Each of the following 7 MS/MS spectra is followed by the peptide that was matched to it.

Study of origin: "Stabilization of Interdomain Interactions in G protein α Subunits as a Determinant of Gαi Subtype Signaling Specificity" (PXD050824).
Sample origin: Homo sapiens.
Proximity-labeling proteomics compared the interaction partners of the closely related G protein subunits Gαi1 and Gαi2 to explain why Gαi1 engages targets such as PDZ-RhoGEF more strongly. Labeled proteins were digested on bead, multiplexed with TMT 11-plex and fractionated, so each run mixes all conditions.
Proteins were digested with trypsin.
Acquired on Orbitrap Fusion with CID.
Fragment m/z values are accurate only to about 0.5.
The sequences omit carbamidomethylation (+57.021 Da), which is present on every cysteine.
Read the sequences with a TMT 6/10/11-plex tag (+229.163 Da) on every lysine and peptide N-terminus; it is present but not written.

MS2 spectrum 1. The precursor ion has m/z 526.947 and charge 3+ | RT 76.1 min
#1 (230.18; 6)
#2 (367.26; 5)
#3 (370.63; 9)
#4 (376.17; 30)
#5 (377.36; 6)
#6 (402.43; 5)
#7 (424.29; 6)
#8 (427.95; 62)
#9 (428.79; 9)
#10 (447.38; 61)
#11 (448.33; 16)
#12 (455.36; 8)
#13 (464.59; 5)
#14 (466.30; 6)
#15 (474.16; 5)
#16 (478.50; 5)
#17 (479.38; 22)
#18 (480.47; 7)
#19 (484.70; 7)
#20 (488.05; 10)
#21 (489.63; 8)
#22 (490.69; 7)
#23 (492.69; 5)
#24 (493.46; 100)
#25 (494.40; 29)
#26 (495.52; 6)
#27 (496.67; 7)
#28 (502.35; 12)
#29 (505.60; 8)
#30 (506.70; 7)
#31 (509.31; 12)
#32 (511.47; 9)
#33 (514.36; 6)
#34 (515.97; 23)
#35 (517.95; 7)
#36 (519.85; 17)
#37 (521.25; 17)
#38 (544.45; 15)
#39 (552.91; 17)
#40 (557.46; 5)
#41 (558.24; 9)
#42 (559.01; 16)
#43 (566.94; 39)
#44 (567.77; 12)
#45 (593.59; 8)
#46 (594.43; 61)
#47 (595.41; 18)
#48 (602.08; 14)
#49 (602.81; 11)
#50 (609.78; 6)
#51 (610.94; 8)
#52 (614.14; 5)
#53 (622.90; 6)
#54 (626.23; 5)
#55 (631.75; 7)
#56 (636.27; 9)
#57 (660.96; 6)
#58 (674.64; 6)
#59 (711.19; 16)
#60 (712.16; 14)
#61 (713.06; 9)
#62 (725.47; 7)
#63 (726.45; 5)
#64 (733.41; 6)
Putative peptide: VHCNNMFAK
Match confidence: 99%
Peak assignments:
#1 (230.18; 6) (?)
#2 (367.26; 5) (?)
#3 (370.63; 9) (b4++)
#4 (376.17; 30) (y1+)
#5 (377.36; 6) (y1+ 13C)
#6 (402.43; 5) (?)
#7 (424.29; 6) (?)
#8 (427.95; 62) (b5++)
#9 (428.79; 9) (?)
#10 (447.38; 61) (y2+)
#11 (448.33; 16) (?)
#12 (455.36; 8) (?)
#13 (464.59; 5) (?)
#14 (466.30; 6) (b2+)
#15 (474.16; 5) (?)
#16 (478.50; 5) (?)
#17 (479.38; 22) (?)
#18 (480.47; 7) (?)
#19 (484.70; 7) (?)
#20 (488.05; 10) (?)
#21 (489.63; 8) (?)
#22 (490.69; 7) (?)
#23 (492.69; 5) (?)
#24 (493.46; 100) (b6++)
#25 (494.40; 29) (?)
#26 (495.52; 6) (?)
#27 (496.67; 7) (?)
#28 (502.35; 12) (?)
#29 (505.60; 8) (?)
#30 (506.70; 7) (?)
#31 (509.31; 12) (?)
#32 (511.47; 9) (?)
#33 (514.36; 6) (?)
#34 (515.97; 23) (?)
#35 (517.95; 7) (?)
#36 (519.85; 17) (?)
#37 (521.25; 17) (p-H2O+++)
#38 (544.45; 15) (?)
#39 (552.91; 17) (?)
#40 (557.46; 5) (y7++)
#41 (558.24; 9) (?)
#42 (559.01; 16) (?)
#43 (566.94; 39) (b7++)
#44 (567.77; 12) (?)
#45 (593.59; 8) (?)
#46 (594.43; 61) (y3+)
#47 (595.41; 18) (y3+ 13C)
#48 (602.08; 14) (?)
#49 (602.81; 11) (?)
#50 (609.78; 6) (?)
#51 (610.94; 8) (?)
#52 (614.14; 5) (?)
#53 (622.90; 6) (?)
#54 (626.23; 5) (?)
#55 (631.75; 7) (?)
#56 (636.27; 9) (?)
#57 (660.96; 6) (?)
#58 (674.64; 6) (?)
#59 (711.19; 16) (?)
#60 (712.16; 14) (?)
#61 (713.06; 9) (?)
#62 (725.47; 7) (y4+)
#63 (726.45; 5) (?)
#64 (733.41; 6) (?)

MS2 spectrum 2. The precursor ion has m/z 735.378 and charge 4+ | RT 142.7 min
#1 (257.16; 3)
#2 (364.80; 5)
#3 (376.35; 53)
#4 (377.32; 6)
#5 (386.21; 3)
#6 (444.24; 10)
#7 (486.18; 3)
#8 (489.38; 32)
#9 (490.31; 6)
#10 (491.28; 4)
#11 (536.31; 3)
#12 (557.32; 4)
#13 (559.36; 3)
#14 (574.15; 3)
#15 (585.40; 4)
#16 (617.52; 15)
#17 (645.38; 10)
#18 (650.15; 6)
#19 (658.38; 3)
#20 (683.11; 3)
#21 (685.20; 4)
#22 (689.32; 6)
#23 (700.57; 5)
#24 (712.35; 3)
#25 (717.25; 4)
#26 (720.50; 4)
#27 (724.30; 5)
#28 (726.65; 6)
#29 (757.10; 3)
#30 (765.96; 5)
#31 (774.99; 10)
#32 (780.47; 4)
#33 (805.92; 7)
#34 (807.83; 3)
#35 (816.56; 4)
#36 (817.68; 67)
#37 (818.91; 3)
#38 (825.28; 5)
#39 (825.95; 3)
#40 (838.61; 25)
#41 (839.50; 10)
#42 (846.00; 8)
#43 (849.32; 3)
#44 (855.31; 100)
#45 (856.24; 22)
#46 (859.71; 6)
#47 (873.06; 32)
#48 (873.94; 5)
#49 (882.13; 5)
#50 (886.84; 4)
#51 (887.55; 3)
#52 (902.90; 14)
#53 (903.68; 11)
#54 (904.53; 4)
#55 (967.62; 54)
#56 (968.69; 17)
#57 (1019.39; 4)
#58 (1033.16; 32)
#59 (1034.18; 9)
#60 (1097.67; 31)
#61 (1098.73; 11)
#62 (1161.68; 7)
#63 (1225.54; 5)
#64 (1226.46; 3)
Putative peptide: IAAYDEEIQHLYEEMEQQIK
Match confidence: 99%
Peak assignments:
#1 (257.16; 3) (?)
#2 (364.80; 5) (?)
#3 (376.35; 53) (y1+)
#4 (377.32; 6) (y1+ 13C)
#5 (386.21; 3) (?)
#6 (444.24; 10) (?)
#7 (486.18; 3) (?)
#8 (489.38; 32) (y2+)
#9 (490.31; 6) (y2+ 13C)
#10 (491.28; 4) (?)
#11 (536.31; 3) (?)
#12 (557.32; 4) (?)
#13 (559.36; 3) (?)
#14 (574.15; 3) (?)
#15 (585.40; 4) (?)
#16 (617.52; 15) (y3+)
#17 (645.38; 10) (?)
#18 (650.15; 6) (?)
#19 (658.38; 3) (?)
#20 (683.11; 3) (?)
#21 (685.20; 4) (?)
#22 (689.32; 6) (?)
#23 (700.57; 5) (b10++)
#24 (712.35; 3) (?)
#25 (717.25; 4) (?)
#26 (720.50; 4) (?)
#27 (724.30; 5) (?)
#28 (726.65; 6) (?)
#29 (757.10; 3) (b11++)
#30 (765.96; 5) (?)
#31 (774.99; 10) (?)
#32 (780.47; 4) (?)
#33 (805.92; 7) (?)
#34 (807.83; 3) (?)
#35 (816.56; 4) (?)
#36 (817.68; 67) (?)
#37 (818.91; 3) (?)
#38 (825.28; 5) (?)
#39 (825.95; 3) (?)
#40 (838.61; 25) (b12++)
#41 (839.50; 10) (?)
#42 (846.00; 8) (?)
#43 (849.32; 3) (?)
#44 (855.31; 100) (?)
#45 (856.24; 22) (?)
#46 (859.71; 6) (?)
#47 (873.06; 32) (?)
#48 (873.94; 5) (?)
#49 (882.13; 5) (?)
#50 (886.84; 4) (?)
#51 (887.55; 3) (?)
#52 (902.90; 14) (y12++ or b13++)
#53 (903.68; 11) (?)
#54 (904.53; 4) (?)
#55 (967.62; 54) (b14++)
#56 (968.69; 17) (?)
#57 (1019.39; 4) (?)
#58 (1033.16; 32) (b15++)
#59 (1034.18; 9) (?)
#60 (1097.67; 31) (b16++)
#61 (1098.73; 11) (?)
#62 (1161.68; 7) (b17++)
#63 (1225.54; 5) (?)
#64 (1226.46; 3) (?)

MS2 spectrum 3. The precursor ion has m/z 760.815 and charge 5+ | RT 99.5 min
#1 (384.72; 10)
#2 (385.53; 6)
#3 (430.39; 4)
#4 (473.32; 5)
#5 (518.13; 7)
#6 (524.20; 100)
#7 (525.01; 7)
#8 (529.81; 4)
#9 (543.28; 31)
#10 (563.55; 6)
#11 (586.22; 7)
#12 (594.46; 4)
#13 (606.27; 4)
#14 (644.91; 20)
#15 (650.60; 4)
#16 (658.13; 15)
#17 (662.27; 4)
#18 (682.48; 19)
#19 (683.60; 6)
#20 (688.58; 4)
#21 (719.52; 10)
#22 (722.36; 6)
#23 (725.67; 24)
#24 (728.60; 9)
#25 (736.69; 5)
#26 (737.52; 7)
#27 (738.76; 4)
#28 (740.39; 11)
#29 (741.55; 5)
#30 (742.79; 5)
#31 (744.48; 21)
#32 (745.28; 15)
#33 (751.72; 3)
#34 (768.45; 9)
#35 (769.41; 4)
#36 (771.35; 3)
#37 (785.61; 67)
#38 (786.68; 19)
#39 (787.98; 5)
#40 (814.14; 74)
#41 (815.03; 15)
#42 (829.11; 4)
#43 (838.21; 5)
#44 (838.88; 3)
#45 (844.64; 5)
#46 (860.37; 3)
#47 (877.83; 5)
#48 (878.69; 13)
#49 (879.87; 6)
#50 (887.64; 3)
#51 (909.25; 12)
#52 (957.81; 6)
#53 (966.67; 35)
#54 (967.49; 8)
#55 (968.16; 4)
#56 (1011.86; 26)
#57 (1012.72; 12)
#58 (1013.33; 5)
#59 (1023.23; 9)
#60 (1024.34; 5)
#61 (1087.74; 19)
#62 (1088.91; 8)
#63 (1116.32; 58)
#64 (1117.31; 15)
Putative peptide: KEQTLQGAEEDEDLEGPPSYKPPTPK
Match confidence: 99%
Peak assignments:
#1 (384.72; 10) (y5++)
#2 (385.53; 6) (?)
#3 (430.39; 4) (?)
#4 (473.32; 5) (?)
#5 (518.13; 7) (?)
#6 (524.20; 100) (?)
#7 (525.01; 7) (?)
#8 (529.81; 4) (?)
#9 (543.28; 31) (?)
#10 (563.55; 6) (?)
#11 (586.22; 7) (?)
#12 (594.46; 4) (?)
#13 (606.27; 4) (?)
#14 (644.91; 20) (y7++)
#15 (650.60; 4) (?)
#16 (658.13; 15) (b8++)
#17 (662.27; 4) (?)
#18 (682.48; 19) (?)
#19 (683.60; 6) (?)
#20 (688.58; 4) (?)
#21 (719.52; 10) (?)
#22 (722.36; 6) (?)
#23 (725.67; 24) (?)
#24 (728.60; 9) (?)
#25 (736.69; 5) (?)
#26 (737.52; 7) (?)
#27 (738.76; 4) (?)
#28 (740.39; 11) (?)
#29 (741.55; 5) (?)
#30 (742.79; 5) (?)
#31 (744.48; 21) (?)
#32 (745.28; 15) (?)
#33 (751.72; 3) (?)
#34 (768.45; 9) (y5+)
#35 (769.41; 4) (y5+ 13C)
#36 (771.35; 3) (?)
#37 (785.61; 67) (y10++)
#38 (786.68; 19) (?)
#39 (787.98; 5) (?)
#40 (814.14; 74) (y11++)
#41 (815.03; 15) (?)
#42 (829.11; 4) (?)
#43 (838.21; 5) (?)
#44 (838.88; 3) (?)
#45 (844.64; 5) (?)
#46 (860.37; 3) (?)
#47 (877.83; 5) (?)
#48 (878.69; 13) (y12++)
#49 (879.87; 6) (?)
#50 (887.64; 3) (?)
#51 (909.25; 12) (?)
#52 (957.81; 6) (?)
#53 (966.67; 35) (b13++)
#54 (967.49; 8) (?)
#55 (968.16; 4) (?)
#56 (1011.86; 26) (b21+++)
#57 (1012.72; 12) (?)
#58 (1013.33; 5) (?)
#59 (1023.23; 9) (b14++)
#60 (1024.34; 5) (?)
#61 (1087.74; 19) (b15++)
#62 (1088.91; 8) (?)
#63 (1116.32; 58) (b16++)
#64 (1117.31; 15) (?)

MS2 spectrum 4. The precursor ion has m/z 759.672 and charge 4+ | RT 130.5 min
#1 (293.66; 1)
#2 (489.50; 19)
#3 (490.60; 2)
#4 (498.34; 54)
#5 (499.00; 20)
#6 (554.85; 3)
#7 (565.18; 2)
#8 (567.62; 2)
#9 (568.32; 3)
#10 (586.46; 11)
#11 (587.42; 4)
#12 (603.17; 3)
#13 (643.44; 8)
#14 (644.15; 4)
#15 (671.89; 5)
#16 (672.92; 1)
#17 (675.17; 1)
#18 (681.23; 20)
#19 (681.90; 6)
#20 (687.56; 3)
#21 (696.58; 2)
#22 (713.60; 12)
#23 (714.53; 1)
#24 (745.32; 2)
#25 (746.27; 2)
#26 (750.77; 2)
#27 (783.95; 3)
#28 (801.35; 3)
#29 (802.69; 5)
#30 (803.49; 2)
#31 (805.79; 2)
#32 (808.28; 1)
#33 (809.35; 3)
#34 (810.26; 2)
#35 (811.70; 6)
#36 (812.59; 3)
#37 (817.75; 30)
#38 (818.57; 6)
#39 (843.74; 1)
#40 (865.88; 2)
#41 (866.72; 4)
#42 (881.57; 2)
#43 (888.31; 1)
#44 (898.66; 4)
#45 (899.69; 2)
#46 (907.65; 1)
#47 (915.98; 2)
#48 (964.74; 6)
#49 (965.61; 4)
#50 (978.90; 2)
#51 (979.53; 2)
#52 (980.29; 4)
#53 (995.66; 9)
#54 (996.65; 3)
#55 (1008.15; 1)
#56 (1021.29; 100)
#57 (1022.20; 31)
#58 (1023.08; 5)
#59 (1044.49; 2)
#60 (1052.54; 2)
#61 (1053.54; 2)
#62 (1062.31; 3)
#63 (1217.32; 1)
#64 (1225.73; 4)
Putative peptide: VSFGGHLRPELFDENLPPNTPLK
Match confidence: 90%
Peak assignments:
#1 (293.66; 1) (?)
#2 (489.50; 19) (y2+)
#3 (490.60; 2) (y2+ 13C)
#4 (498.34; 54) (y7++)
#5 (499.00; 20) (?)
#6 (554.85; 3) (?)
#7 (565.18; 2) (?)
#8 (567.62; 2) (?)
#9 (568.32; 3) (?)
#10 (586.46; 11) (y3+)
#11 (587.42; 4) (y3+ 13C)
#12 (603.17; 3) (?)
#13 (643.44; 8) (?)
#14 (644.15; 4) (?)
#15 (671.89; 5) (?)
#16 (672.92; 1) (?)
#17 (675.17; 1) (?)
#18 (681.23; 20) (b16+++)
#19 (681.90; 6) (?)
#20 (687.56; 3) (y4+)
#21 (696.58; 2) (?)
#22 (713.60; 12) (b17+++)
#23 (714.53; 1) (?)
#24 (745.32; 2) (?)
#25 (746.27; 2) (?)
#26 (750.77; 2) (?)
#27 (783.95; 3) (?)
#28 (801.35; 3) (?)
#29 (802.69; 5) (?)
#30 (803.49; 2) (?)
#31 (805.79; 2) (?)
#32 (808.28; 1) (?)
#33 (809.35; 3) (?)
#34 (810.26; 2) (?)
#35 (811.70; 6) (?)
#36 (812.59; 3) (?)
#37 (817.75; 30) (b20+++)
#38 (818.57; 6) (?)
#39 (843.74; 1) (?)
#40 (865.88; 2) (?)
#41 (866.72; 4) (?)
#42 (881.57; 2) (?)
#43 (888.31; 1) (?)
#44 (898.66; 4) (y6+)
#45 (899.69; 2) (y6+ 13C)
#46 (907.65; 1) (?)
#47 (915.98; 2) (?)
#48 (964.74; 6) (b15++)
#49 (965.61; 4) (?)
#50 (978.90; 2) (?)
#51 (979.53; 2) (?)
#52 (980.29; 4) (?)
#53 (995.66; 9) (y7+)
#54 (996.65; 3) (y7+ 13C)
#55 (1008.15; 1) (?)
#56 (1021.29; 100) (b16++)
#57 (1022.20; 31) (?)
#58 (1023.08; 5) (?)
#59 (1044.49; 2) (?)
#60 (1052.54; 2) (?)
#61 (1053.54; 2) (?)
#62 (1062.31; 3) (?)
#63 (1217.32; 1) (?)
#64 (1225.73; 4) (b20++)

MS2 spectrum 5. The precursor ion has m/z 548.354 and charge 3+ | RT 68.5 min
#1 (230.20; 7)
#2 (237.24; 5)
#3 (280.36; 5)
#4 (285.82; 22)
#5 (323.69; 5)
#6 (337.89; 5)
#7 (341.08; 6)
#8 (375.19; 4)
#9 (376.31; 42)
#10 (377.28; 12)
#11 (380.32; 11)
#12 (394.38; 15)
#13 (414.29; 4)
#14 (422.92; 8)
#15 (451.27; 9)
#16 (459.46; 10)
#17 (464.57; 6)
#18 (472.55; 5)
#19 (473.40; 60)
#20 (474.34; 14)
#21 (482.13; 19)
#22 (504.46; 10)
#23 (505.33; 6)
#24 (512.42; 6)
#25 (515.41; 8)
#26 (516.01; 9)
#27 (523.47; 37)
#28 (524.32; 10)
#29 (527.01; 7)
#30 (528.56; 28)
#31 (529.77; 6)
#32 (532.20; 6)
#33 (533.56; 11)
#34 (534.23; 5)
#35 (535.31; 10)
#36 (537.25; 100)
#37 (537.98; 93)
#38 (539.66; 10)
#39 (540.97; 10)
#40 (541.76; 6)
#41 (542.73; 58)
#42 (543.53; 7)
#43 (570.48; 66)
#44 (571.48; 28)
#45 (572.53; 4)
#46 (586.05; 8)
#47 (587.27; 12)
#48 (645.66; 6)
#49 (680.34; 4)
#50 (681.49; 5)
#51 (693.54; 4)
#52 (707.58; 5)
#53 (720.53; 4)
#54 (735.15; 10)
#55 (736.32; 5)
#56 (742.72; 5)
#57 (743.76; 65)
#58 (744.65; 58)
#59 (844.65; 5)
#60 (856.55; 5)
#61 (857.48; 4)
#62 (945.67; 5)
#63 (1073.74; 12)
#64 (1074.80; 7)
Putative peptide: KSLGTQPPK
Match confidence: 99%
Peak assignments:
#1 (230.20; 7) (?)
#2 (237.24; 5) (y2++)
#3 (280.36; 5) (?)
#4 (285.82; 22) (y3++)
#5 (323.69; 5) (?)
#6 (337.89; 5) (b2++)
#7 (341.08; 6) (?)
#8 (375.19; 4) (?)
#9 (376.31; 42) (y1+)
#10 (377.28; 12) (y1+ 13C)
#11 (380.32; 11) (?)
#12 (394.38; 15) (b3++)
#13 (414.29; 4) (?)
#14 (422.92; 8) (b4++)
#15 (451.27; 9) (?)
#16 (459.46; 10) (?)
#17 (464.57; 6) (?)
#18 (472.55; 5) (?)
#19 (473.40; 60) (y2+)
#20 (474.34; 14) (y2+ 13C)
#21 (482.13; 19) (?)
#22 (504.46; 10) (?)
#23 (505.33; 6) (?)
#24 (512.42; 6) (?)
#25 (515.41; 8) (?)
#26 (516.01; 9) (?)
#27 (523.47; 37) (?)
#28 (524.32; 10) (?)
#29 (527.01; 7) (?)
#30 (528.56; 28) (b6-H2O++)
#31 (529.77; 6) (?)
#32 (532.20; 6) (?)
#33 (533.56; 11) (?)
#34 (534.23; 5) (?)
#35 (535.31; 10) (?)
#36 (537.25; 100) (b6++)
#37 (537.98; 93) (?)
#38 (539.66; 10) (?)
#39 (540.97; 10) (?)
#40 (541.76; 6) (?)
#41 (542.73; 58) (p-H2O+++)
#42 (543.53; 7) (?)
#43 (570.48; 66) (y3+)
#44 (571.48; 28) (y3+ 13C)
#45 (572.53; 4) (?)
#46 (586.05; 8) (b7++)
#47 (587.27; 12) (?)
#48 (645.66; 6) (?)
#49 (680.34; 4) (?)
#50 (681.49; 5) (y4-NH3+)
#51 (693.54; 4) (?)
#52 (707.58; 5) (?)
#53 (720.53; 4) (?)
#54 (735.15; 10) (?)
#55 (736.32; 5) (?)
#56 (742.72; 5) (?)
#57 (743.76; 65) (?)
#58 (744.65; 58) (?)
#59 (844.65; 5) (b4+)
#60 (856.55; 5) (y6+)
#61 (857.48; 4) (?)
#62 (945.67; 5) (b5+)
#63 (1073.74; 12) (b6+)
#64 (1074.80; 7) (b6+ 13C)

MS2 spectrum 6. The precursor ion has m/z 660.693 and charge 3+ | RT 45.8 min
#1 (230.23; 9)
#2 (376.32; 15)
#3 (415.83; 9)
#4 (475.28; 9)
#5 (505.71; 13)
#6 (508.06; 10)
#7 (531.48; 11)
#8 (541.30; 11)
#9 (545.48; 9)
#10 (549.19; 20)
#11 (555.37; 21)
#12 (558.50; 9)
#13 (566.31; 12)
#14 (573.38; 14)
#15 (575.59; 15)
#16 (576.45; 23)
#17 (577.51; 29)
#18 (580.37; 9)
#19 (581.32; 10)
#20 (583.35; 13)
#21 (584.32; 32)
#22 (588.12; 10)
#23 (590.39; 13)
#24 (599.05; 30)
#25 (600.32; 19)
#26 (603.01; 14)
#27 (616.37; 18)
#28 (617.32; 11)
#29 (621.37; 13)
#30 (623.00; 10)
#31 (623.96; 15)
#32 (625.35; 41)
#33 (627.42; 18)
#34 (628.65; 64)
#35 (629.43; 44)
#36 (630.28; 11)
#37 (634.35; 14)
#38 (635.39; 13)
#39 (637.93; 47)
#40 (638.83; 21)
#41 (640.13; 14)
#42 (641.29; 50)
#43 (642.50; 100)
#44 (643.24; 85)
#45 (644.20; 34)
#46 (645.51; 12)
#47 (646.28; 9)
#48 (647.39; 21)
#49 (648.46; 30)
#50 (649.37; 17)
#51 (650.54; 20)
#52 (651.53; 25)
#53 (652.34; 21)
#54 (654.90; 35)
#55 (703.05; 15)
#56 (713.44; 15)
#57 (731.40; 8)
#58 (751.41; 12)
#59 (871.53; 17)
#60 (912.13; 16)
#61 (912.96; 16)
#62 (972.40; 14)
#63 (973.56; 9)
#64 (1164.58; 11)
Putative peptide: AEGGQSAAAHSAHTVK
Match confidence: 99%
Peak assignments:
#1 (230.23; 9) (?)
#2 (376.32; 15) (y1+)
#3 (415.83; 9) (?)
#4 (475.28; 9) (y2+)
#5 (505.71; 13) (?)
#6 (508.06; 10) (?)
#7 (531.48; 11) (?)
#8 (541.30; 11) (?)
#9 (545.48; 9) (?)
#10 (549.19; 20) (?)
#11 (555.37; 21) (b10++)
#12 (558.50; 9) (?)
#13 (566.31; 12) (?)
#14 (573.38; 14) (?)
#15 (575.59; 15) (?)
#16 (576.45; 23) (y3+)
#17 (577.51; 29) (?)
#18 (580.37; 9) (?)
#19 (581.32; 10) (?)
#20 (583.35; 13) (?)
#21 (584.32; 32) (?)
#22 (588.12; 10) (?)
#23 (590.39; 13) (?)
#24 (599.05; 30) (b11++)
#25 (600.32; 19) (?)
#26 (603.01; 14) (?)
#27 (616.37; 18) (?)
#28 (617.32; 11) (?)
#29 (621.37; 13) (?)
#30 (623.00; 10) (?)
#31 (623.96; 15) (?)
#32 (625.35; 41) (b12-H2O++)
#33 (627.42; 18) (?)
#34 (628.65; 64) (?)
#35 (629.43; 44) (?)
#36 (630.28; 11) (?)
#37 (634.35; 14) (b12++)
#38 (635.39; 13) (?)
#39 (637.93; 47) (?)
#40 (638.83; 21) (?)
#41 (640.13; 14) (?)
#42 (641.29; 50) (?)
#43 (642.50; 100) (?)
#44 (643.24; 85) (?)
#45 (644.20; 34) (?)
#46 (645.51; 12) (?)
#47 (646.28; 9) (?)
#48 (647.39; 21) (?)
#49 (648.46; 30) (?)
#50 (649.37; 17) (?)
#51 (650.54; 20) (?)
#52 (651.53; 25) (?)
#53 (652.34; 21) (?)
#54 (654.90; 35) (?)
#55 (703.05; 15) (b13++)
#56 (713.44; 15) (y4+)
#57 (731.40; 8) (?)
#58 (751.41; 12) (?)
#59 (871.53; 17) (y6+)
#60 (912.13; 16) (?)
#61 (912.96; 16) (?)
#62 (972.40; 14) (b9+)
#63 (973.56; 9) (b9+ 13C)
#64 (1164.58; 11) (?)

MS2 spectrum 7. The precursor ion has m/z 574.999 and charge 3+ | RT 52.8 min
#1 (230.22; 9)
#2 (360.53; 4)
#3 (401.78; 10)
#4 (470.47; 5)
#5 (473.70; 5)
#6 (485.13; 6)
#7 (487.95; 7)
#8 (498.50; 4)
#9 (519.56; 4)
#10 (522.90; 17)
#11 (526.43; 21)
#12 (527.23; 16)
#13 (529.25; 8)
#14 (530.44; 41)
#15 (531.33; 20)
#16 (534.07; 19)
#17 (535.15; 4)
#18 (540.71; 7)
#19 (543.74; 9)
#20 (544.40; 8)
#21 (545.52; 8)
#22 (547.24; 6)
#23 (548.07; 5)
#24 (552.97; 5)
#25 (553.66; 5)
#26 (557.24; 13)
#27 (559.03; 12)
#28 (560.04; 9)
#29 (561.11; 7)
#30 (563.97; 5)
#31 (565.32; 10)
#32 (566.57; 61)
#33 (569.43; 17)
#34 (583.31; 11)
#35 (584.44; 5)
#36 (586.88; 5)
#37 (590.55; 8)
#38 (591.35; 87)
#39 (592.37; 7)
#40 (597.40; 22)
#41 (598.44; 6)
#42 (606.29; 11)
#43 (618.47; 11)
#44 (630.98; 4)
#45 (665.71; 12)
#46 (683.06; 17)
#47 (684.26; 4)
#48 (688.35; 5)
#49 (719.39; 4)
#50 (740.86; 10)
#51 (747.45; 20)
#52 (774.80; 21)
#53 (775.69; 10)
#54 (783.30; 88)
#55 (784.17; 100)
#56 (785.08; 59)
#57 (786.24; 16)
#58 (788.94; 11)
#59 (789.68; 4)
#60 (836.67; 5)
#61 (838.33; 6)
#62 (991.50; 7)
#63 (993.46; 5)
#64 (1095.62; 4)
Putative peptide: EESSSSKPGK
Match confidence: 95%
Peak assignments:
#1 (230.22; 9) (?)
#2 (360.53; 4) (?)
#3 (401.78; 10) (?)
#4 (470.47; 5) (?)
#5 (473.70; 5) (?)
#6 (485.13; 6) (?)
#7 (487.95; 7) (y5++)
#8 (498.50; 4) (?)
#9 (519.56; 4) (?)
#10 (522.90; 17) (?)
#11 (526.43; 21) (?)
#12 (527.23; 16) (?)
#13 (529.25; 8) (?)
#14 (530.44; 41) (y3+)
#15 (531.33; 20) (?)
#16 (534.07; 19) (?)
#17 (535.15; 4) (?)
#18 (540.71; 7) (?)
#19 (543.74; 9) (?)
#20 (544.40; 8) (?)
#21 (545.52; 8) (?)
#22 (547.24; 6) (a3+)
#23 (548.07; 5) (?)
#24 (552.97; 5) (?)
#25 (553.66; 5) (?)
#26 (557.24; 13) (b3-H2O+)
#27 (559.03; 12) (?)
#28 (560.04; 9) (?)
#29 (561.11; 7) (?)
#30 (563.97; 5) (?)
#31 (565.32; 10) (?)
#32 (566.57; 61) (?)
#33 (569.43; 17) (?)
#34 (583.31; 11) (?)
#35 (584.44; 5) (?)
#36 (586.88; 5) (?)
#37 (590.55; 8) (?)
#38 (591.35; 87) (?)
#39 (592.37; 7) (?)
#40 (597.40; 22) (b7++)
#41 (598.44; 6) (?)
#42 (606.29; 11) (?)
#43 (618.47; 11) (y8++)
#44 (630.98; 4) (?)
#45 (665.71; 12) (?)
#46 (683.06; 17) (y9++)
#47 (684.26; 4) (?)
#48 (688.35; 5) (?)
#49 (719.39; 4) (?)
#50 (740.86; 10) (?)
#51 (747.45; 20) (?)
#52 (774.80; 21) (?)
#53 (775.69; 10) (?)
#54 (783.30; 88) (?)
#55 (784.17; 100) (?)
#56 (785.08; 59) (?)
#57 (786.24; 16) (?)
#58 (788.94; 11) (?)
#59 (789.68; 4) (?)
#60 (836.67; 5) (?)
#61 (838.33; 6) (?)
#62 (991.50; 7) (?)
#63 (993.46; 5) (?)
#64 (1095.62; 4) (?)